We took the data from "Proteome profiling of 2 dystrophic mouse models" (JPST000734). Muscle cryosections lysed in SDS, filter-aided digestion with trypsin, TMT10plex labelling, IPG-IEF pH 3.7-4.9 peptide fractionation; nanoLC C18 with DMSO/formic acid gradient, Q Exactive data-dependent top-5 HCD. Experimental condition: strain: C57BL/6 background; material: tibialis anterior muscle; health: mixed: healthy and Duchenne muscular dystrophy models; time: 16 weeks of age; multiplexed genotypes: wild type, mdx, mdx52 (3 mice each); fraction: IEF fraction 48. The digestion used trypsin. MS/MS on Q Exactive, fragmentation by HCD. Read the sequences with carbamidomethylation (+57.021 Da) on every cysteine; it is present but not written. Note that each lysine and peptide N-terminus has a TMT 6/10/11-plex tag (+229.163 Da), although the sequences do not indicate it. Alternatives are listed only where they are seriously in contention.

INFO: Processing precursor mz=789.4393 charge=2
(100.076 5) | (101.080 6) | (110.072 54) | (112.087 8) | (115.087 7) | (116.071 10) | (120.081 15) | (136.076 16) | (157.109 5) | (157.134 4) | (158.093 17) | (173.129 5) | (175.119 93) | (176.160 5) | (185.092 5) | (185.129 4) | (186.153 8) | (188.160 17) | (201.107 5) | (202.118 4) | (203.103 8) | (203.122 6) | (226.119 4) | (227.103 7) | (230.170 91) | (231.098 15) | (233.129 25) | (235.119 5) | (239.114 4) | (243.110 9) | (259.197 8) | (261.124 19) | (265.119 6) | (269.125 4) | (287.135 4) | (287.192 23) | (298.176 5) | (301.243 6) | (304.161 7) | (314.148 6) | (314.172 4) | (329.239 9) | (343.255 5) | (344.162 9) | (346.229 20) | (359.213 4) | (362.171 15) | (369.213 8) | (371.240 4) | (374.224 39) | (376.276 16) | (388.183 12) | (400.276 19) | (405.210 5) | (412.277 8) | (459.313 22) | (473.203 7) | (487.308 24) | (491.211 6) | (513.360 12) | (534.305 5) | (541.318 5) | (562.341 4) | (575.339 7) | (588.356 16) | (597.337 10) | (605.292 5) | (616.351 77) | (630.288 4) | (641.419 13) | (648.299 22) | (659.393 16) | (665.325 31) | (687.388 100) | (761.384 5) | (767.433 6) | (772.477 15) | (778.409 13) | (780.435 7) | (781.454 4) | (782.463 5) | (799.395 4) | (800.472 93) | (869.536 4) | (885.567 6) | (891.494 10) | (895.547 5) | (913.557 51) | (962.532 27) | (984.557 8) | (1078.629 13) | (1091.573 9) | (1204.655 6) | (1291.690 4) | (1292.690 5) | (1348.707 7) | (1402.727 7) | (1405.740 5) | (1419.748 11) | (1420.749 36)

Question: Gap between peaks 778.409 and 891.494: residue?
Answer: It works out to 113.085, which fits leucine or isoleucine (L/I) (residue mass 113.084).

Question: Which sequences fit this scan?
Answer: GSLEALLPYTER (firm, 99%)

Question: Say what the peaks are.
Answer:
- immonium R-17, 112.087
- immonium Y, 136.076
- y1-18, 157.109
- internal-AL-28, 157.134
- y1-17, 158.093
- y1, 175.119
- internal-AL, 185.129
- internal-TE-28, 203.103
- tag ion, 230.170
- internal-TE, 231.098
- internal-PY-28, 233.129
- a1, 259.197
- internal-PY, 261.124
- internal-YT, 265.119
- y2-17, 287.135
- b1, 287.192
- y2, 304.161
- internal-LEA, 314.172
- internal-PYT-18, 344.162
- a2, 346.229
- internal-PYT, 362.171
- b2, 374.224
- y3-17, 388.183
- y3, 405.210
- a3, 459.313
- b3, 487.308
- internal-PYTE, 491.211
- a4, 588.356
- b4, 616.351
- y5-17, 648.299
- a5, 659.393
- y5, 665.325
- b5, 687.388
- y6-17, 761.384
- a6, 772.477
- y6, 778.409
- precursor-18(2+), 780.435
- b6-18, 782.463
- b6, 800.472
- a7, 885.567
- y7, 891.494
- b7-18, 895.547
- b7, 913.557
- y8, 962.532
- y9, 1091.573
- y10, 1204.655
- y11, 1291.690
- y11 isotope, 1292.690

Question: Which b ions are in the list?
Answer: b1, b2, b3, b4, b5, b6 and b7.

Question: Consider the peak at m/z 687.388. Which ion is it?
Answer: The peak at m/z 687.388 is b5: the first 5 residues (GSLEA), charge 1+.

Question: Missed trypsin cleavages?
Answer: No missed sites.